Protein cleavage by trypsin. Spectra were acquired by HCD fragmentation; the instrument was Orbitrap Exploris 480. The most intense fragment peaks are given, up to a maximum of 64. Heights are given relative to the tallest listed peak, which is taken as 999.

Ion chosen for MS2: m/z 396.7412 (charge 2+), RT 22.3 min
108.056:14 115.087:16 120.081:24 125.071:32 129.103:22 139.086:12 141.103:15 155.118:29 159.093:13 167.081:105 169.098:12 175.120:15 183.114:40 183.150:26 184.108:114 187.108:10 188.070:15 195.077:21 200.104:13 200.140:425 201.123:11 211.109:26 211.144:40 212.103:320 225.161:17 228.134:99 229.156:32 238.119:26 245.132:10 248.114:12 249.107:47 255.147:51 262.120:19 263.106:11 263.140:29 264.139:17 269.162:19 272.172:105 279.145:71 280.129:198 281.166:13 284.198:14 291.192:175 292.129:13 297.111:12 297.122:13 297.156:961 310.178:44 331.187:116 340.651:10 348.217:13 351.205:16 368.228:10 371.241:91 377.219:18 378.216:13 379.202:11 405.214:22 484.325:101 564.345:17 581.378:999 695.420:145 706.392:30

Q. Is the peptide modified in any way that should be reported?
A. Nope.

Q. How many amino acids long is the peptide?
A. Number of residues: 7.

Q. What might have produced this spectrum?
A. PNPLVPR (confidence 0.99)

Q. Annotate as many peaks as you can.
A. 581.378 y5+, 212.103 b2+, 291.192 y5++, 695.420 y6+, 184.108 a2+, 272.172 y2+, 484.325 y4+, 371.241 y3+, 255.147 y2-NH3+, 211.144 int. PL, 183.150 int. PL-CO, 405.214 b4-NH3+, 195.077 b2-NH3+, 175.120 y1+, 348.217 y6++, 292.129 b3-NH3+

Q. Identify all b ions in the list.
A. b2.

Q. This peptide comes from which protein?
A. Glutamate synthase (NADPH/NADH) small chain (SAMN02745218_01905, A0A1M5AHX4, Desulfofundulus australicus), residues 400 to 406 (shared; other genes: 2).